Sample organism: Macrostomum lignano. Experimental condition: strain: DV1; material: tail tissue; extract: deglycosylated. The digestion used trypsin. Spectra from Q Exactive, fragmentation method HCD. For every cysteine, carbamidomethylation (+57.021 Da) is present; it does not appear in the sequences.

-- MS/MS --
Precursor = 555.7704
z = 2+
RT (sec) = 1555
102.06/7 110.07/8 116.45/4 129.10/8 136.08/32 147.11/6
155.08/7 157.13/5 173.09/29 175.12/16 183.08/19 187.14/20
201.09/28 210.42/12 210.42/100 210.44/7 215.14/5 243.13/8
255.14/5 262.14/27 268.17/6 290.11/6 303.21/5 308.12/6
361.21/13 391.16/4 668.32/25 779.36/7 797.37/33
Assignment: EAIEGSYVDK
Reliability: confident, 99%
Mods: none
Chemical formula: C48H75N11O19
Theoretical neutral mass: 1109.5241 Da
Cleavages seen: 6 of 9
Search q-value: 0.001
Order taken from the database: E1-A2, G5-Y7
Ions assigned: a1 = 102.06, y1-18 = 129.10, Imm-Y = 136.08, y1 = 147.11, a2 = 173.09, b2-18 = 183.08, b2 = 201.09, internal-IE-28 = 215.14, internal-IE = 243.13, y2 = 262.14, internal-GSY-18 = 290.11, internal-GSY = 308.12, y3 = 361.21, y6 = 668.32, y7-18 = 779.36, y7 = 797.37